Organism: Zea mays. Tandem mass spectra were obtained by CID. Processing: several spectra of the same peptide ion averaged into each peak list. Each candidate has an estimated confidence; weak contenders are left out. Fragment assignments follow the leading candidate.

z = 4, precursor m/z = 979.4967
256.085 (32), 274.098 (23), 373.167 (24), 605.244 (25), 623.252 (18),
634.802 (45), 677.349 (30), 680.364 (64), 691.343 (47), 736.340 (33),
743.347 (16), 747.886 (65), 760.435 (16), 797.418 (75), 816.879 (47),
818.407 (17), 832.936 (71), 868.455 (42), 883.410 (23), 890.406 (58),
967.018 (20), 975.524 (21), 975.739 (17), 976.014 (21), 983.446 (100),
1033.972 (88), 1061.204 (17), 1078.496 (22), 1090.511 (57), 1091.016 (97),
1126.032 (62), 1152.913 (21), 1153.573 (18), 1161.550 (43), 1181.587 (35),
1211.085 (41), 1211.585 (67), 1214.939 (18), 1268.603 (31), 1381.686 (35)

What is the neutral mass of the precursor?
The expression (m/z − 1.00728) × 4 evaluates to 3913.958 Da.

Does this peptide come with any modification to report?
The answer is yes: carbamidomethylation on C26.

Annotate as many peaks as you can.
  680.364 y6
  1078.496 y9
  743.347 y12^2+
  816.879 y13^2+
  890.406 y14^2+
  983.446 y15^2+
  1033.972 y16^2+
  1090.511 y17^2+
  1126.032 y18^2+
  1161.550 y19^2+
  1211.085 y20^2+
  1181.587 y30^3+
  274.098 b3
  373.167 b4
  623.252 b6
  736.340 b7
  883.410 b8
  1153.573 b11
  1268.603 b12
  634.802 b12^2+
  1381.686 b13
  691.343 b13^2+
  747.886 b14^2+
  797.418 b15^2+
  832.936 b16^2+
  868.455 b17^2+
  975.524 b19^2+
  256.085 b3-18
  605.244 b6-18
  967.018 b19-17^2+
  976.014 b19^2+ isotope
  1091.016 y17^2+ isotope
  1211.585 y20^2+ isotope

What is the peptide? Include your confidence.
DSAVSYLFAAKDLIVAALTWFFYMLC[+57.0215]THPHVEAK (99%)

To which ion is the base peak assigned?
m/z 983.446 is labelled y15^2+, which refers to the last 15 residues (WFFYMLCTHPHVEAK), charge 2+.

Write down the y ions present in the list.
y6, y9, y12, y13, y14, y15, y16, y17, y18, y19, y20 and y30.

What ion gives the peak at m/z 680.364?
Ion: y6. m/z: 680.364. Corresponds to the last 6 residues (PHVEAK), charge 1+.